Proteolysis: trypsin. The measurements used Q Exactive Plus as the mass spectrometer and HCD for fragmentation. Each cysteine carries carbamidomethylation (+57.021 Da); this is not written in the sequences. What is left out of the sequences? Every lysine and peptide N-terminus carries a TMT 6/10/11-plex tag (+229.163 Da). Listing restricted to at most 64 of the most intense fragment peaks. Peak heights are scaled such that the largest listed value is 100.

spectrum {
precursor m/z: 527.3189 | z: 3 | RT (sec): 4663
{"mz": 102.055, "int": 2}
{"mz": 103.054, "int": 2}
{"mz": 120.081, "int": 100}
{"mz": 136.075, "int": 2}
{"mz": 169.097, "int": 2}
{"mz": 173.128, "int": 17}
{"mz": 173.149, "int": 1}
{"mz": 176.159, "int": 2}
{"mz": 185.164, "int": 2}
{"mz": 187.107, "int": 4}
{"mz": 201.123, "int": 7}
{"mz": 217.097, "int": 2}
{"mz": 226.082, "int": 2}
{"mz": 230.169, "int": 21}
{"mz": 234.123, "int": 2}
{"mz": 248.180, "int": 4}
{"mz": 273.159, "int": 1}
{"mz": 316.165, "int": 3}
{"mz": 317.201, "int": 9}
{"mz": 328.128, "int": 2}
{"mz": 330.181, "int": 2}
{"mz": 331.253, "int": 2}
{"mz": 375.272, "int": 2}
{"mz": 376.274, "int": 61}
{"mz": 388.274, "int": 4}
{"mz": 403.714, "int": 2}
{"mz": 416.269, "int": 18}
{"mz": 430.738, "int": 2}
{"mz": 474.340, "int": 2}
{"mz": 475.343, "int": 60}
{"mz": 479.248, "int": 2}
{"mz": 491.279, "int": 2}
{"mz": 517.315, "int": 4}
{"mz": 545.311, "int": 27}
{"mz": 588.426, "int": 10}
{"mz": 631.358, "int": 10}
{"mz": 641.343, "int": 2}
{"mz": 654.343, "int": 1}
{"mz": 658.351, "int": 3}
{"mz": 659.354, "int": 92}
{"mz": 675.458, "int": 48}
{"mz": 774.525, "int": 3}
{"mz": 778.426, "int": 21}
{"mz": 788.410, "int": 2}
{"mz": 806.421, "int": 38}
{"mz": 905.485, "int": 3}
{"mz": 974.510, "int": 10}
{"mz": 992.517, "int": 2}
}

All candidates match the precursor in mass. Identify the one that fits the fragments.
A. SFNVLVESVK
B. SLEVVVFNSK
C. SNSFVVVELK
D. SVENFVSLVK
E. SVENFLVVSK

Best fit: D
Ion types: b and y; matched: 3 for A, 2 for B, 2 for C, 12 for D and 7 for E.

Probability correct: 99%
Peak identities: 102.055 [imm. E]; 120.081 [imm. F]; 169.097 [internal-VS-H2O]; 173.128 [internal-SL-CO]; 187.107 [internal-VS]; 201.123 [internal-SL]; 230.169 [cleaved tag]; 317.201 [b1]; 376.274 [y1]; 388.274 [a2]; 416.269 [b2]; 475.343 [y2]; 517.315 [a3]; 545.311 [b3]; 588.426 [y3]; 631.358 [a4]; 641.343 [b4-H2O]; 659.354 [b4]; 675.458 [y4]; 774.525 [y5]; 778.426 [a5]; 788.410 [b5-H2O]; 806.421 [b5]; 905.485 [b6]; 974.510 [b7-H2O]; 992.517 [b7]